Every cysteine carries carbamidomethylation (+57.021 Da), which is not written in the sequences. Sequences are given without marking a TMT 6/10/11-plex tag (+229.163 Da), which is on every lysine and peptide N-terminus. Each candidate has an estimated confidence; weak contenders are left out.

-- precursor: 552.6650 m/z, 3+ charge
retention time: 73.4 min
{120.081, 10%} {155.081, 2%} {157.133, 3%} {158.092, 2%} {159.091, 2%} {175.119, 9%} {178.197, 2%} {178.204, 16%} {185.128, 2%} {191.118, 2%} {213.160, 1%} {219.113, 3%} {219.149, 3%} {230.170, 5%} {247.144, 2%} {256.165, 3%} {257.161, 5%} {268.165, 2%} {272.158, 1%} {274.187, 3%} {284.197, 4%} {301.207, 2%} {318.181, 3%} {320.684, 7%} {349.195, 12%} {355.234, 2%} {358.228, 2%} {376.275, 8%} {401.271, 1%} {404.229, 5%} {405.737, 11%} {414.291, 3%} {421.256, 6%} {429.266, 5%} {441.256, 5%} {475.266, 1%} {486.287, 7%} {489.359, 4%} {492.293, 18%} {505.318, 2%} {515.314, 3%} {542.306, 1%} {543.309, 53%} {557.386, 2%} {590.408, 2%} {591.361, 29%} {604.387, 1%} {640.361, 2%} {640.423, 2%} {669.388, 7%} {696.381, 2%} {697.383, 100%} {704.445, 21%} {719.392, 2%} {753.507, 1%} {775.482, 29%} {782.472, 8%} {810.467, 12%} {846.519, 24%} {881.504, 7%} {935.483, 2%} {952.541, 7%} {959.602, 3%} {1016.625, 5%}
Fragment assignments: y1 +R = 175.119, y2 +V = 274.187, y3 +F = 421.256, y4 +A = 492.293, y5 +V = 591.361, y6 +L = 704.445, y7 +A = 775.482, y8 +A = 846.519, y9 +L = 959.602, y10 +G = 1016.625, b1 +A = 301.207, b2 +G = 358.228, b3 +A = 429.266, b4 +G = 486.287, b5 +G = 543.309, b6 +P = 640.361, b7 +G = 697.383, b8 +L = 810.467, b9 +A = 881.504, b10 +A = 952.541, y1-17 = 158.092, y2-17 = 257.161, y3-17 = 404.229, y4-17 = 475.266, a3 = 401.271, a5 = 515.314, a7 = 669.388, a8 = 782.472, GP internal = 155.081, LA-28 internal = 157.133, LA internal = 185.128, AF-28 internal = 191.118, LV internal = 213.160, AF internal = 219.113, FV-28 internal = 219.149, FV internal = 247.144, LAA internal = 256.165, PGL internal = 268.165, ALV internal = 284.197, VAF internal = 318.181, AALV internal = 355.234, Imm-F = 120.081, cleaved tag = 230.170
ID: AGAGGPGLAALVAFVR
Confidence: confident
Theoretical neutral mass: 1654.9722 Da; Error: +0.6 ppm; Matched intensity: 83%; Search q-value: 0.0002; Protein match: Methylthioribose-1-phosphate isomerase (Mri1, Q9CQT1); Protein positions: 65-80; Protein's organism: Mus musculus; Residues the ladder does not order: none

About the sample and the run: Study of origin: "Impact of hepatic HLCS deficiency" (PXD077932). Sample origin: Mus musculus. Sample conditions: run type: fraction series; material: liver; genotype: Hlcs floxed; time: 24 h fasted; tmt mix: eGFP-injected control and iCre-injected Hlcs liver knockout; fraction: 12. The proteins had been digested by trypsin. Data were collected with HCD fragmentation on Orbitrap Fusion Lumos.